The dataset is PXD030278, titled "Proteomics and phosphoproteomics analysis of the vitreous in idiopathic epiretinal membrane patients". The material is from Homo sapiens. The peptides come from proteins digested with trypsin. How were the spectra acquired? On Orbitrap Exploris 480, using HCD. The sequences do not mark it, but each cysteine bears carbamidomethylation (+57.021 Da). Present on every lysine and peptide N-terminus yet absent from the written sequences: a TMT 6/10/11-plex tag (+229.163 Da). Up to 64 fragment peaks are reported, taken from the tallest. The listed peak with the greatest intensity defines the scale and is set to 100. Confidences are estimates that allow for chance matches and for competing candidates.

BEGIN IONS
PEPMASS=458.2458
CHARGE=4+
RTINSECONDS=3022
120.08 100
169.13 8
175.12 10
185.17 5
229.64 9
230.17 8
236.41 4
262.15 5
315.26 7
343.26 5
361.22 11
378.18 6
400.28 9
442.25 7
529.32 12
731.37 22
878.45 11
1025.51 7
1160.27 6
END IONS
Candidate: IGESDFFFTVPVSR, 0.99
Elemental formula: C83[13C]4H129N18[15N]O24
Error: -1.2 ppm
Backbone bonds with an ion: 10 of 13
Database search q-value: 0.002
Protein's organism: Homo sapiens
Observed mass: 1828.954 Da
Peaks accounted for: 120.08 [imm(F)] | 731.37 [b5] | 529.32 [b3] | 361.22 [y3] | 878.45 [b6] | 175.12 [y1] | 229.64 [y4^2+] | 400.28 [b2] | 230.17 [whole tag] | 315.26 [a1] | 1025.51 [b7] | 343.26 [b1] | 262.15 [y2]